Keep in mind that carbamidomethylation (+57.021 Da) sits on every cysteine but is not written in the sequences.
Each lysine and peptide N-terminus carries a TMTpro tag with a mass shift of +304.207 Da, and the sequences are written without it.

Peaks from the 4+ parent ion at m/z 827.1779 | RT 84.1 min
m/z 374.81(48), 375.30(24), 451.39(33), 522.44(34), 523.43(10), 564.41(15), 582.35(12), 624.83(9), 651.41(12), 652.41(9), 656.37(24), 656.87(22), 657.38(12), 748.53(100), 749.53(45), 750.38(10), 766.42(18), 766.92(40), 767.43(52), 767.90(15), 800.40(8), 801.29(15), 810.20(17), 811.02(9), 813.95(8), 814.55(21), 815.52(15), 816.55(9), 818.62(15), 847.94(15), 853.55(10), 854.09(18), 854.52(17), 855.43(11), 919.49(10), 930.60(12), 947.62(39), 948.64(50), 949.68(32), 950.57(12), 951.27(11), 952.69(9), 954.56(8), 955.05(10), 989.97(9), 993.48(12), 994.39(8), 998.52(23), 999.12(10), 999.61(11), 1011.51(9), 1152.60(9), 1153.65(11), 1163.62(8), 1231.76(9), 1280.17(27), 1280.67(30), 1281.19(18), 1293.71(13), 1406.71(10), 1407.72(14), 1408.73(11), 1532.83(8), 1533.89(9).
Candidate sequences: {"MDSNIQGIENPGFEASPPAQGIPEAK": "very likely, 90%"}
Modified residues: only the fixed ones
Molecular formula: C132[13C]14H231N33[15N]4O47S
Share of listed intensity explained: 31%
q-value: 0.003
Protein: V-type immunoglobulin domain-containing suppressor of T-cell activation (VSIR, Q9H7M9)
Species: Homo sapiens
Neutral mass: 3304.682 Da
Order not fixed by the main ion series: M1-Q6, G7-I8, E9-N10, P11-F13, E14-A15, S16-I22
Fragment annotation: 451.39 is y1; 522.44 is y2; 651.41 is y3; 748.53 is y4; 374.81 is y4^2+; 800.40 is y13^2+; 993.48 is b6; 1163.62 is b8; 1406.71 is b10; 854.52 is b13^2+; 954.56 is b15^2+; 1293.71 is y10-H2O; 1532.83 is a12; 749.53 is y4 iso1; 994.39 is b6 iso1

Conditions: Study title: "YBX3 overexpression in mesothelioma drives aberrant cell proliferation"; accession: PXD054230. Sample source (organism): Homo sapiens. Conditions of this sample: material: cultured cells; extract: OOPS interface (RNA-bound proteins); mixed conditions: mesothelioma patient-derived cell lines 7T, 8T, 13T and healthy primary control cells. The peptides come from proteins digested with trypsin. Acquired on Orbitrap Fusion Lumos with CID. MS2 resolution: low (0.5 m/z tolerance).